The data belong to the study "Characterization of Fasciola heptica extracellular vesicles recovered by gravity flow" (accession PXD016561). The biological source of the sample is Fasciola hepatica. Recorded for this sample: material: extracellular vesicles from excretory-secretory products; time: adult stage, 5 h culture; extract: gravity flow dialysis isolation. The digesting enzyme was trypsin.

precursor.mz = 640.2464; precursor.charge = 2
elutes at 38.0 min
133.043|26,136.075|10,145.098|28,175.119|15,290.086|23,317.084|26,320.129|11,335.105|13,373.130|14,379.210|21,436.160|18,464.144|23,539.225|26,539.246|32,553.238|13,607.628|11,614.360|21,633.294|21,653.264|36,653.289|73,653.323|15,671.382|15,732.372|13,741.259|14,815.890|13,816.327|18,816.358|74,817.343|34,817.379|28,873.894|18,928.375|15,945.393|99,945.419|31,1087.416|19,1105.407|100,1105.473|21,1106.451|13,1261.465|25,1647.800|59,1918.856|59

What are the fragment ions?
175.119 [y1], 379.210 [y3], 539.246 [y4], 653.289 [y5], 816.358 [y6], 945.393 [y7], 1105.407 [y8], 335.105 [b3], 464.144 [b4], 741.259 [b6], 928.375 [y7-NH3], 1087.416 [y8-H2O], 133.043 [imm C(cam)], 136.075 [imm Y]

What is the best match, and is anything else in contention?
SSC[Carbamidomethyl]EYNC[Carbamidomethyl]GFR
P(correct): 99%

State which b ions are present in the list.
b3, b4 and b6.